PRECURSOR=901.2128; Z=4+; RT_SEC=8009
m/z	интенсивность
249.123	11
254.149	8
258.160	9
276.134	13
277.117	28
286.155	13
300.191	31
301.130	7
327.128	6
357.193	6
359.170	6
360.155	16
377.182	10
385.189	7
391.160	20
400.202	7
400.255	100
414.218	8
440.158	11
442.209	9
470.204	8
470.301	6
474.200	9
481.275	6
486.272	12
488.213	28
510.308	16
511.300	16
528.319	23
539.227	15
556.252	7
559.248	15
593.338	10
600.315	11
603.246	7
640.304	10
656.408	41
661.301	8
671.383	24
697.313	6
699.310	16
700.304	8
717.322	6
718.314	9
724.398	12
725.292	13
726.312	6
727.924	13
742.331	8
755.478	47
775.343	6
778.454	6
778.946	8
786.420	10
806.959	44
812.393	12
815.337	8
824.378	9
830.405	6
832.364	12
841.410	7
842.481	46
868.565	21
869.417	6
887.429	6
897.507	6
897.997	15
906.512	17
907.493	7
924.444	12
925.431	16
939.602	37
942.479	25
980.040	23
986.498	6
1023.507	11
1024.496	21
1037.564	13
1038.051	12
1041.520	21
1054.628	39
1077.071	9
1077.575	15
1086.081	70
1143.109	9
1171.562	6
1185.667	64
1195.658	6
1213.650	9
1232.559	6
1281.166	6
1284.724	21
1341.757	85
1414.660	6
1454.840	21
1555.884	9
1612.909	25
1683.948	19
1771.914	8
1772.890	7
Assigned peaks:
m/z 400.255: y4
m/z 528.319: y5
m/z 656.408: y6
m/z 755.478: y7
m/z 868.565: y8
m/z 939.602: y9
m/z 470.301: y9++
m/z 1054.628: y10
m/z 1185.667: y11
m/z 593.338: y11++
m/z 1284.724: y12
m/z 1341.757: y13
m/z 671.383: y13++
m/z 1454.840: y14
m/z 727.924: y14++
m/z 1555.884: y15
m/z 778.454: y15++
m/z 1612.909: y16
m/z 806.959: y16++
m/z 1683.948: y17
m/z 842.481: y17++
m/z 906.512: y18++
m/z 980.040: y19++
m/z 1037.564: y20++
m/z 1086.081: y21++
m/z 724.398: y21+++
m/z 1143.109: y22++
m/z 1281.166: y24++
m/z 300.191: b3
m/z 486.272: b4
m/z 600.315: b5
m/z 1041.520: b10
m/z 897.507: y18-H2O++
m/z 897.997: y18-NH3++
m/z 1077.071: y21-H2O++
m/z 1077.575: y21-NH3++
m/z 640.304: b6-NH3
m/z 924.444: b9-H2O
m/z 925.431: b9-NH3
m/z 1023.507: b10-H2O
m/z 1024.496: b10-NH3
m/z 1171.562: b11-NH3
m/z 1414.660: b13-NH3
m/z 249.123: FE-CO internal
m/z 254.149: PGV internal
m/z 258.160: VW-CO internal
m/z 276.134: FQ internal
m/z 277.117: FE internal
m/z 286.155: VW internal
m/z 301.130: WN internal
m/z 327.128: NPD internal
m/z 360.155: PDF internal
m/z 385.189: PMGV internal
m/z 391.160: FEN internal
m/z 474.200: NPDF internal
m/z 488.213: FENP internal
m/z 559.248: PDFQA internal
m/z 661.301: PMGVFE internal
Sequences that fit:
1. TVVWNGPMGVFENPDFQAGTIGVMDAIVKQPGVK [0.99]
Molecular formula: C163H253N41O47S2 | Calculated mass: 3600.8109 Da | Precursor error: +3.1 ppm | Share of listed intensity explained: 77% | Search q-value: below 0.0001 | Source protein: Phosphoglycerate kinase (pgk, Q8DVV2) | Taxon: Streptococcus mutans | Precursor neutral mass: 3600.822 Da | Order not fixed by the main ion series: T1-V3, G6-V10, F11-E12, P31-K34

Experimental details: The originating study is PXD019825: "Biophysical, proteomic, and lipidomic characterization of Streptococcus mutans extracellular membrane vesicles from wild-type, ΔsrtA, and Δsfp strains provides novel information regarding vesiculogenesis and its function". The sample originates from Streptococcus mutans serotype C. The sample: material: cytoplasmic membrane; medium: Terleckyj defined medium; genotype: srtA deletion. Digestion of the proteins employed trypsin. MS used: Q Exactive HF.